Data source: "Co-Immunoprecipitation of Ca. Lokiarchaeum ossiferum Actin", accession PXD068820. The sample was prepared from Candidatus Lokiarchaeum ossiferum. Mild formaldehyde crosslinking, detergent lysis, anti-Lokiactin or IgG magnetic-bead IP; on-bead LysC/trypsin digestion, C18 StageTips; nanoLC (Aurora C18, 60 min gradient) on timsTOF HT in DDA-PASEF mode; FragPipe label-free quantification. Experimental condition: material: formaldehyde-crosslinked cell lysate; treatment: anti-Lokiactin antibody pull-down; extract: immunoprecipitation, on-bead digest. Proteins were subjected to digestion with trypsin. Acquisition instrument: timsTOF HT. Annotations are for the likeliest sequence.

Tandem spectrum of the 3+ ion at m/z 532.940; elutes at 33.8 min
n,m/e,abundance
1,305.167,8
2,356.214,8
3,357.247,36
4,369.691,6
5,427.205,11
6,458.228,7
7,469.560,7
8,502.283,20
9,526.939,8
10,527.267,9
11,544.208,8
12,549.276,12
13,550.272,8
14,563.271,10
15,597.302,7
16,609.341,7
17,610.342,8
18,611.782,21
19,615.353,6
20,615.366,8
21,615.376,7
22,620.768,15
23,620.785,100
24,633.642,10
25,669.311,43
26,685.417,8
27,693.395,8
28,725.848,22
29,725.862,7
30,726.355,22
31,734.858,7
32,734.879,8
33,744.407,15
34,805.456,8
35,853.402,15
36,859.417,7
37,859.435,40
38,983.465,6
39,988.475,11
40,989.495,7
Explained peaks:
305.167 → y5^2
357.247 → y3
369.691 → y6^2
427.205 → y7^2
502.283 → b4
526.939 → p-18^3
527.267 → p-17^3
563.271 → b9^2
609.341 → y5
611.782 → b10-18^2
615.366 → b5
620.785 → b10^2
669.311 → b11^2
725.848 → b12^2
726.355 → b12^2 13C
744.407 → b6
853.402 → y7
859.435 → b7
988.475 → b8
Best match: TRLMLEDEHDPLK, very high
Formula: C68H113N19O23S; Intensity explained: 71%; Backbone bonds with an ion: 9 of 12; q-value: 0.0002; From protein: Uncharacterized protein (NEF87_004556, A0ABY6I0C3); Residues: 293-305; Measured neutral mass: 1595.798 Da